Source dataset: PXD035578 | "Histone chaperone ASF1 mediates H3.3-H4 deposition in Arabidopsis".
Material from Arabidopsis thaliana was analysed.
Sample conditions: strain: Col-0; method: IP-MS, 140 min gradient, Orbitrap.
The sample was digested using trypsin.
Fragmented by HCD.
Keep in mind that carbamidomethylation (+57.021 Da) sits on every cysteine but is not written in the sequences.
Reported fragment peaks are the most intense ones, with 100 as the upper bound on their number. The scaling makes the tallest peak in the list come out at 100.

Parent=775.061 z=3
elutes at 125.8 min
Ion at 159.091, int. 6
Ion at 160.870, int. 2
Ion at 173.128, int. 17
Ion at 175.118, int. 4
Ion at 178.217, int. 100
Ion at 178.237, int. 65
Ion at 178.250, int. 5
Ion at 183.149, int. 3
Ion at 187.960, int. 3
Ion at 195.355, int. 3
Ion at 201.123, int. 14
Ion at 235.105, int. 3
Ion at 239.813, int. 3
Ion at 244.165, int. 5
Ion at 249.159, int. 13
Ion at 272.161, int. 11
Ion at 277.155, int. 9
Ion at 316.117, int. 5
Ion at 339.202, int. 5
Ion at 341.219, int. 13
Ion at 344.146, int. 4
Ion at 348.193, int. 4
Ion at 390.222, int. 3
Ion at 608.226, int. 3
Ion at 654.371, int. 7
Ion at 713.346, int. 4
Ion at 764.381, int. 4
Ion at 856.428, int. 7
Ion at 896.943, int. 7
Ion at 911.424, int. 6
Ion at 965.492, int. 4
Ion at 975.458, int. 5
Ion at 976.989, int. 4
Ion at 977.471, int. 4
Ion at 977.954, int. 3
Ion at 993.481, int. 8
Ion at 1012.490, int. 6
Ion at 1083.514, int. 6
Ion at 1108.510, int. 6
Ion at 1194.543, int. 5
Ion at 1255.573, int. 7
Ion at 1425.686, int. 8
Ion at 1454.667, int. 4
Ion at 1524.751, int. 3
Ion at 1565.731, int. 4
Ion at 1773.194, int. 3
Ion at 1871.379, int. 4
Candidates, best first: {"SLAVEDALVGLFDHSDHTLQR": "99%"}
PTMs: none | Explained intensity: 29% | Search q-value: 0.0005 | Measured neutral mass: 2322.161 Da | Cleavage: one end was not made by the enzyme | Order not fixed by the main ion series: S1-L2, E5-L8, G10-L11, S15-D16, H17-Q20
Annotated peaks: {"a2": 173.128, "y1": 175.118, "b2": 201.123, "a3": 244.165, "b3": 272.161, "internal-ALVG": 341.219, "internal-VED": 344.146, "y5": 654.371, "y12^2": 713.346, "y7": 856.428, "y17^2": 976.989, "y8": 993.481, "y9": 1108.510, "y10": 1255.573, "y12": 1425.686, "y13": 1524.751}